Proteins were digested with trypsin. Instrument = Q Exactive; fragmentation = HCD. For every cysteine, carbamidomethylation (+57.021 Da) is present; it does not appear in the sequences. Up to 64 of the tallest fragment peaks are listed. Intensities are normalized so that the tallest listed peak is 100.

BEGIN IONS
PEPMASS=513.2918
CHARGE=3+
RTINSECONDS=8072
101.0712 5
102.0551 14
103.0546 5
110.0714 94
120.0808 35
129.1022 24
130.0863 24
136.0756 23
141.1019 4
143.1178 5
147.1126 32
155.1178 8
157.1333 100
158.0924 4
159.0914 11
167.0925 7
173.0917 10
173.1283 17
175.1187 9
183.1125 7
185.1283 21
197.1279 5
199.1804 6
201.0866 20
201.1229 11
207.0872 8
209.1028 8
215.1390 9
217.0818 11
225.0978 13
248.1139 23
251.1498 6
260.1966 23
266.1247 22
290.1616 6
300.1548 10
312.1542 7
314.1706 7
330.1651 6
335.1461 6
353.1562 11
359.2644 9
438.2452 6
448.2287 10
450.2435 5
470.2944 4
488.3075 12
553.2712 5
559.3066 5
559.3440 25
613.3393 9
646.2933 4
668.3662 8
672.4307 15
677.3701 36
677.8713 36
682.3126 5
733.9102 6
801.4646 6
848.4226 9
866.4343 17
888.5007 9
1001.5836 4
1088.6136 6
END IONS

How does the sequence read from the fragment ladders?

The precursor ion (m/z 513.2918, charge 3+) has a neutral mass of 1536.854 Da.

y-ion series, C-terminus onward, starting at 19.018 (water plus a proton):
y1 147.1126: +128.0948 = K
y2 260.1966: +113.0840 = L/I
y3 359.2644: +99.0678 = V
y4 488.3075: +129.0431 = E
y5 559.3440: +71.0365 = A
y6 672.4307: +113.0867 = L/I
y7 801.4646: +129.0339 = E
y8 888.5007: +87.0361 = S
y9 1001.5836: +113.0829 = L/I
y10 1088.6136: +87.0300 = S
Interval from the last y ion to the full peptide (MH+): 449.25 = an open gap

b series (read from the N-terminus; start 1.007, a proton):
b2 185.1283: +184.1210 = a gap, perhaps A + L/I
b? 450.2435: +265.1152 = a gap, perhaps H + Q
b? 866.4343: +416.1908 = an open gap

Partial sequence: [gap 184.1210][gap 265.1152]SLSELAEVLK. Leu and Ile weigh the same, so both are written L.

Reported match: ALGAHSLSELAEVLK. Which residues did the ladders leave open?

184.1210 = AL (calculated 184.121)
265.1152 = GAH (calculated 265.117)
Whole peptide: calculated 1536.851 Da, measured 1536.854.

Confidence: 0.99
Labelled peaks: 102.0551 = immonium E, 110.0714 = immonium H, 129.1022 = y1-H2O, 130.0863 = y1-NH3, 147.1126 = y1, 157.1333 = a2, 173.0917 = internal AE-CO, 173.1283 = internal SL-CO, 183.1125 = internal SL-H2O, 185.1283 = b2, 201.0866 = internal AE, 201.1229 = internal SL, 207.0872 = internal HS-H2O, 209.1028 = internal AH, 217.0818 = internal SE, 225.0978 = internal HS, 260.1966 = y2, 266.1247 = internal GAH, 300.1548 = internal AEV, 312.1542 = internal LSE-H2O, 314.1706 = internal ELA, 330.1651 = internal LSE, 353.1562 = internal GAHS, 359.2644 = y3, 450.2435 = b5, 470.2944 = y4-H2O, 488.3075 = y4, 559.3440 = y5, 613.3393 = y11++, 668.3662 = y13-H2O++, 672.4307 = y6, 677.3701 = y13++, 677.8713 = y13++ 13C, 733.9102 = y14++, 801.4646 = y7, 848.4226 = b9-H2O, 866.4343 = b9, 888.5007 = y8, 1001.5836 = y9, 1088.6136 = y10